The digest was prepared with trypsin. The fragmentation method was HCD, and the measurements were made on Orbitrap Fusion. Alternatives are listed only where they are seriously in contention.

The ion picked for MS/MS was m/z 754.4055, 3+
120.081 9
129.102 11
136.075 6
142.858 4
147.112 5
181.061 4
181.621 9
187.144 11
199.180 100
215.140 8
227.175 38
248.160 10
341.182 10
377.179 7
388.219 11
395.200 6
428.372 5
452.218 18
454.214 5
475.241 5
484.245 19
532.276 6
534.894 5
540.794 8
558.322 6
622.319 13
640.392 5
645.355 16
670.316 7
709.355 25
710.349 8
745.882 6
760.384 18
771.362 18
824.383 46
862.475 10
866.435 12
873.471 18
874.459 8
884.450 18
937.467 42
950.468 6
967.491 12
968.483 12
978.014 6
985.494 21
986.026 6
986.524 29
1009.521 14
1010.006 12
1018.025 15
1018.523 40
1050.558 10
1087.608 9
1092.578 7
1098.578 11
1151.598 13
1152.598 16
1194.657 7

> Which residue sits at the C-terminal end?
Residue: lysine (K).

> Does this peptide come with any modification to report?
Yes, specifically oxidation on M19.

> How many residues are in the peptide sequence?
A total of 21 residues.

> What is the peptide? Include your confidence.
{"IIPDKTNNTLTIIDSGIGM[Oxidation]TK": "firm"}

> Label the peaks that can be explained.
{"y1-18": 129.102, "y1": 147.112, "int(TL-28)": 187.144, "a2": 199.180, "int(TL)": 215.140, "b2": 227.175, "y2": 248.160, "int(PDK)": 341.182, "y4-64": 388.219, "y3": 395.200, "y4": 452.218, "y6-64": 558.322, "y6": 622.319, "y7-64": 645.355, "int(PDKTNN)": 670.316, "y7": 709.355, "y8-64": 760.384, "y8": 824.383, "y9-64": 873.471, "y9": 937.467, "y19-64(2+)": 986.026, "y19-17(2+)": 1009.521, "y19(2+)": 1018.025, "y10": 1050.558, "y11": 1151.598, "y11+i": 1152.598}

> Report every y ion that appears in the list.
y1, y2, y3, y4, y6, y7, y8, y9, y10, y11 and y19.

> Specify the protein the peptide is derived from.
Heat shock protein 90-2 (HSP90-2, P55737), residues 67 to 87; the same sequence is also encoded elsewhere (other genes: 9).

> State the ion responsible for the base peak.
What appears at m/z 199.180 is a2, namely the first 2 residues (II), charge 1+, minus CO.